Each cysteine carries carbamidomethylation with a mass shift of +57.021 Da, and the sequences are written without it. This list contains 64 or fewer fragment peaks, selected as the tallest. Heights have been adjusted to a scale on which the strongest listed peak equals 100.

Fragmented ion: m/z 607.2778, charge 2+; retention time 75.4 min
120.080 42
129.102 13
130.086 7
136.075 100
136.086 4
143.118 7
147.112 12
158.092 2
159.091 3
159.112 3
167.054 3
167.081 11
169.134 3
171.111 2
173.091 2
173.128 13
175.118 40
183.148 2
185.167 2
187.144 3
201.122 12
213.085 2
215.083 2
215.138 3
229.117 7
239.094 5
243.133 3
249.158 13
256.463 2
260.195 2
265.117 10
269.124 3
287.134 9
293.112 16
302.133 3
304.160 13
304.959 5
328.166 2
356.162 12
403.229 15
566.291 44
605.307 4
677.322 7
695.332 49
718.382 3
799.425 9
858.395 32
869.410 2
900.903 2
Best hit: [Gln->pyro-Glu]-QMLYEYVER
Confidence in the match: 0.99
Molecular formula: C55H80N12O17S | Calculated monoisotopic mass: 1212.5485 Da | Backbone bonds with an ion: 6 of 8 | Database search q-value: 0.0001 | Species: Mus musculus | Residues whose order the peaks leave open: Q1-L3
Annotation:
ion	m/z
imm Y	136.075
y1-17	158.092
y1	175.118
int VE-28	201.122
a2	215.083
int VE	229.117
int YE-28	265.117
y2-17	287.134
int YE	293.112
y2	304.160
a3	328.166
b3	356.162
y3	403.229
y4	566.291
y5-18	677.322
y5	695.332
y6	858.395

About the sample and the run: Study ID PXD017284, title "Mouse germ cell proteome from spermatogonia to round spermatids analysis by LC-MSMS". Sample: Mus musculus. Sample conditions: material: male germ cells; fraction: fraction 1. Digestion protease: trypsin. The instrument was Q Exactive HF, and the fragmentation method was HCD.